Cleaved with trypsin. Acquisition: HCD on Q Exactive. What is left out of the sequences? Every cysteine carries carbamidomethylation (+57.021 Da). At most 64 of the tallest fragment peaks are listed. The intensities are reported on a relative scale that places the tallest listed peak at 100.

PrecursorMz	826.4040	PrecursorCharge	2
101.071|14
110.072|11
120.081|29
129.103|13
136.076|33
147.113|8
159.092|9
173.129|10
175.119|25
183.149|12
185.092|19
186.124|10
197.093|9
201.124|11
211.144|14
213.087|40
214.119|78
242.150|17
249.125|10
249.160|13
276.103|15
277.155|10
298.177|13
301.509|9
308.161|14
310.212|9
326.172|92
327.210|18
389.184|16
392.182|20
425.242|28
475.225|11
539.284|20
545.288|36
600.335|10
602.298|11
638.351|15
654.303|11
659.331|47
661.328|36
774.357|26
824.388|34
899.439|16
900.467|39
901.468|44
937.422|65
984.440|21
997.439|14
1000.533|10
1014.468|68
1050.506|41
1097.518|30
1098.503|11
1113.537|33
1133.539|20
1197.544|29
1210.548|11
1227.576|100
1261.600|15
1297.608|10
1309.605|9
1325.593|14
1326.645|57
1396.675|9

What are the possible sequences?
VNLQM(+15.99)IYDNPLCR
Estimated confidence: very high

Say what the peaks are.
* 101.071 = immonium Q
* 136.076 = immonium Y
* 175.119 = y1
* 186.124 = a2
* 197.093 = b2-NH3
* 214.119 = b2
* 389.184 = LQM(+15.99) internal
* 392.182 = IYD internal
* 545.288 = y4
* 602.298 = b5
* 654.303 = y10-H2O 2+
* 659.331 = y5
* 774.357 = y6
* 937.422 = y7
* 1050.506 = y8
* 1133.539 = y9-CH4SO
* 1197.544 = y9
* 1261.600 = y10-CH4SO
* 1325.593 = y10

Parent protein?
phenylalanine--tRNA ligase (A0A8V0XGA7, Gallus gallus), residues 485 to 497; it is shared, with other genes numbering 1.

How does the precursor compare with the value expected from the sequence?
m/z calculated: 826.4002. Resulting error: +4.6 ppm.

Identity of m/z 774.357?
The m/z 774.357 peak is y6, meaning the last 6 residues (DNPLCR), charge 1+.